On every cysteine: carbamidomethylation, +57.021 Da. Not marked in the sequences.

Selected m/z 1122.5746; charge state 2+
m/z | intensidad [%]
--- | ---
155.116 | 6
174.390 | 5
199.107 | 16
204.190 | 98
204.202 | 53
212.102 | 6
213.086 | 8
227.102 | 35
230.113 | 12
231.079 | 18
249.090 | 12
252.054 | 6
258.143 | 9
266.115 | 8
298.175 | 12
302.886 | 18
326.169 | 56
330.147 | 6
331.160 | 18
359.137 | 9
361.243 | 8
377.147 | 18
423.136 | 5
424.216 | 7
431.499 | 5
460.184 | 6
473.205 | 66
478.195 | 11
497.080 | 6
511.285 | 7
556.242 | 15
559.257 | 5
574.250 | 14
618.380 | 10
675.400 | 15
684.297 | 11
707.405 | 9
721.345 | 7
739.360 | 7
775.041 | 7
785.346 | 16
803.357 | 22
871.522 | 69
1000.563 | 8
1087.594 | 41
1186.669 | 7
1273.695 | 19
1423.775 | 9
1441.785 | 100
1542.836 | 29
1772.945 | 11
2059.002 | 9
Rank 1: [+27.9949]-DVVMTQTPASVSEPVGGTVTIK
ID confidence: more likely than not, 80%
Next best: anything else [less likely, 20%]
Neutral mass: 2243.135 Da
Ion assignments: TP internal (199.107); TQ-H2O internal (212.102); EP internal (227.102); TQ internal (230.113); ASV internal (258.143); EPV internal (326.169); TQT internal (331.160); y3 (361.243); b4 (473.205); PVGGTV internal (511.285); b5-H2O (556.242); b5 (574.250); y6 (618.380); y7 (675.400); b6-H2O (684.297); b7-H2O (785.346); b7 (803.357); y9 (871.522); y10 (1000.563); y11 (1087.594); y12 (1186.669); y13 (1273.695); y15-H2O (1423.775); y15 (1441.785); y16 (1542.836)

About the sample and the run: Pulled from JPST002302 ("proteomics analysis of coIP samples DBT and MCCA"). Species: Mus musculus. Recorded for this sample: treatment: anti-DBT antibody pull-down. Digestion of the proteins employed trypsin. Measured on Q Exactive (HCD).